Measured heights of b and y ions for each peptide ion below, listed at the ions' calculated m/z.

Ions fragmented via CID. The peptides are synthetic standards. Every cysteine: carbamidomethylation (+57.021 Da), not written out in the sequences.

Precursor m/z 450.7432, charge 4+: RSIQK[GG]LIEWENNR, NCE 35
175.119 <3> = y1
202.106 <3> = y3++
243.145 <33> = b4++
244.140 <6> = b2
266.627 <5> = y4++
280.840 <2> = b6+++
289.162 <9> = y2
318.535 <6> = b7+++
357.224 <38> = b3
359.667 <43> = y5++
361.549 <13> = b8+++
364.214 <30> = b5++
403.205 <100> = y3
420.756 <50> = b6++
423.575 <36> = b9+++
424.188 <31> = y6++
439.230 <8> = y9+++
466.589 <24> = b10+++
477.298 <42> = b7++
480.730 <44> = y7++
481.916 <11> = y10+++
485.283 <39> = b4
504.604 <3> = b11+++
519.611 <7> = y11+++
532.247 <32> = y4
537.272 <19> = y8++
541.819 <55> = b8++
542.618 <52> = b12+++
548.622 <4> = y12+++
634.859 <77> = b9++
658.341 <41> = y9++
699.380 <10> = b10++
718.327 <12> = y5
722.371 <4> = y10++
727.421 <2> = b5
840.505 <2> = b6
847.369 <2> = y6

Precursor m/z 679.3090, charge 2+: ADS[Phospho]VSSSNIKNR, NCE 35
289.162 <27> = y2
354.070 <3> = b3
409.728 <4> = y7++
417.257 <41> = y3
453.138 <27> = b4
502.778 <100> = y9++
530.341 <17> = y4
535.232 <1> = b10++
540.170 <5> = b5
586.277 <76> = y10++
592.253 <2> = b11++
627.202 <2> = b6
644.384 <17> = y5
714.234 <5> = b7
731.416 <18> = y6
818.448 <42> = y7
828.277 <4> = b8
905.480 <92> = y8
941.361 <3> = b9
1004.548 <21> = y9
1069.456 <2> = b10
1183.499 <5> = b11

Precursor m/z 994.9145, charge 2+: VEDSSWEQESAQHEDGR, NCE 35
344.145 <3> = b3
347.167 <12> = y3
431.177 <2> = b4
476.210 <23> = y4
518.209 <3> = b5
578.753 <3> = y10++
613.269 <67> = y5
643.274 <4> = y11++
704.289 <8> = b6
736.313 <14> = y12++
741.327 <31> = y6
779.829 <22> = y13++
812.365 <41> = y7
821.834 <1> = b14++
823.346 <100> = y14++
833.331 <11> = b7
879.348 <2> = b15++
880.859 <69> = y15++
899.397 <97> = y8
907.859 <2> = b16++
945.380 <12> = y16++
961.390 <7> = b8
1028.439 <53> = y9
1090.432 <14> = b9
1156.498 <55> = y10
1177.464 <5> = b10
1248.501 <8> = b11
1285.540 <58> = y11
1376.560 <11> = b12
1471.620 <19> = y12
1513.619 <17> = b13
1558.652 <6> = y13
1642.662 <15> = b14
1645.684 <1> = y14
1757.688 <35> = b15
1760.711 <3> = y15
1814.710 <3> = b16

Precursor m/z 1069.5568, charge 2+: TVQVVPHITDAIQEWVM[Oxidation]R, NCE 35
329.182 <4> = b3
421.223 <1> = y3
428.250 <11> = b4
527.319 <8> = b5
607.302 <4> = y4
736.345 <3> = y5
757.875 <3> = y12++
761.430 <2> = b7
806.401 <33> = y13++
855.935 <8> = y14++
864.403 <6> = y6
874.515 <10> = b8
905.469 <3> = y15++
969.499 <4> = y16++
975.562 <3> = b9
977.487 <3> = y7
1019.033 <1> = y17++
1048.524 <17> = y8
1090.589 <9> = b10
1161.626 <2> = b11
1163.551 <5> = y9
1264.599 <20> = y10
1274.710 <6> = b12
1377.683 <7> = y11
1402.769 <3> = b13
1514.742 <3> = y12
1531.812 <4> = b14
1611.795 <100> = y13
1710.863 <5> = y14
1717.891 <2> = b15
1816.959 <2> = b16